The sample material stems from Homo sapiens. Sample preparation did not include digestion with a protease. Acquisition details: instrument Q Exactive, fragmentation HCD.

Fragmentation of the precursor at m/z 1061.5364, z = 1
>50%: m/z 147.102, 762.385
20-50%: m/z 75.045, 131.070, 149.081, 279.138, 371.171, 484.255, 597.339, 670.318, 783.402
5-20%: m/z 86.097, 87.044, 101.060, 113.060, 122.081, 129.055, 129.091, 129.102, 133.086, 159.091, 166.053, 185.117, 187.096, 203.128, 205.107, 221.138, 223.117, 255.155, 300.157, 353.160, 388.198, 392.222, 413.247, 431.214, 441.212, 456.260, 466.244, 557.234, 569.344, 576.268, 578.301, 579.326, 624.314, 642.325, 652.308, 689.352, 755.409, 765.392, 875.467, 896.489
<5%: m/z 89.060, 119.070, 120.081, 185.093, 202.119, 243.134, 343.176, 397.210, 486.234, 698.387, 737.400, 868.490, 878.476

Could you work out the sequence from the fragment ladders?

The neutral mass calculated from the precursor m/z 1061.5364 and charge 1+ is 1060.529 Da.

We read the y series from the C-terminus, starting from water plus a proton (19.018):
y1 166.053: +147.035 = M(+15.99)
y2 279.138: +113.085 = L/I
y3 392.222: +113.084 = L/I
y4 578.301: +186.079 = W
y6 762.385: +184.084 = a mass that would fit P + S
y7 875.467: +113.082 = L/I
Between the last y ion and the whole peptide (MH+): 186.07 = a mass that would fit W, or A + D, or E + G

b ions: N-terminus first, starting mass one proton (1.007):
b 300.157: +299.150 = a mass that would fit L/I + W
b 397.210: +97.053 = P
b 670.318: +273.108 = a mass that would fit S + W
b 783.402: +113.084 = L/I
b 896.489: +113.087 = L/I
The last b ion falls 147.04 short of MH+ minus water, which corresponds to M(+15.99)

Across the two ladders, b 397.210 to the complement of y 578.301: 87.03 = S

From these steps alone: [186.07]LPSWLLM[Oxidation]. Mass does not tell L from I, so L stands for either.

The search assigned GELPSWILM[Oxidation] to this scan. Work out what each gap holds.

Gap 186.07 -> GE (186.064)
Its calculated mass is 1060.526 Da, and the precursor gives 1060.529.

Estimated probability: 99%
Fragment ions:
166.053 → y1
279.138 → y2
392.222 → y3
578.301 → y4
762.385 → y6
875.467 → y7
300.157 → b3
397.210 → b4
670.318 → b6
783.402 → b7
896.489 → b8
698.387 → y6-CH4SO
652.308 → b6-H2O
765.392 → b7-H2O
878.476 → b8-H2O
642.325 → a6
755.409 → a7
868.490 → a8
353.160 → internal PSW-H2O
371.171 → internal PSW
484.255 → internal LPSW
597.339 → internal PSWIL
86.097 → imm(L/I)
159.091 → imm(W)